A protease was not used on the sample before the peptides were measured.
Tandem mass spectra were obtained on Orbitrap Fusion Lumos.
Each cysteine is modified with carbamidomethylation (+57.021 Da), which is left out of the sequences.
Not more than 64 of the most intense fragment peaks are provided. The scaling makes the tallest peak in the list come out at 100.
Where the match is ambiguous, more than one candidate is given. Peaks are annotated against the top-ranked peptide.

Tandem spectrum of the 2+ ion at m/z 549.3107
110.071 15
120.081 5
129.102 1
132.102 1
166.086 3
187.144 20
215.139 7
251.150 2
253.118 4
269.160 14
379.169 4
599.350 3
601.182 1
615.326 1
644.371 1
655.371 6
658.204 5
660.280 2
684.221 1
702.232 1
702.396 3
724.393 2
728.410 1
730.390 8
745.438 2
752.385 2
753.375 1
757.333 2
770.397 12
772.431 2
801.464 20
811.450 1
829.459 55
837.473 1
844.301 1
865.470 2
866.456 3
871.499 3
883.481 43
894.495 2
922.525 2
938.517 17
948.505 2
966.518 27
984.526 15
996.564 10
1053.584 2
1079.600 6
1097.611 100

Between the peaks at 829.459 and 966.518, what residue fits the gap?
The interval measures 137.059 and matches histidine (H), residue mass 137.059.

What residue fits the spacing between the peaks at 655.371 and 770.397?
Spacing 115.026 -> aspartate (D), residue mass 115.027.

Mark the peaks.
y1 +L 132.102
y2 +H 269.160
y5 +RMV 655.371
y6 +D 770.397
y7 +L 883.481
y8 +L 996.564
b2 +TL 215.139
b5 +LDR 599.350
b6 +M 730.390
b7 +V 829.459
b8 +H 966.518
y2-H2O 251.150
y6-H2O 752.385
y6-NH3 753.375
y7-H2O 865.470
y7-NH3 866.456
b7-H2O 811.450
b8-H2O 948.505
a2 187.144
a6 702.396
a7 801.464
a8 938.517
parent 1097.611
immonium H 110.071

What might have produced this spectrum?
TLLDRMVHL, probability 99%

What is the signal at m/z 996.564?
m/z 996.564, ion y8, the last 8 residues (LLDRMVHL), charge 1+.

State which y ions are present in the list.
y1, y2, y5, y6, y7 and y8.

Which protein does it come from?
Negative elongation factor C/D (NELFCD, Q8IXH7, Homo sapiens), residues 495 to 503.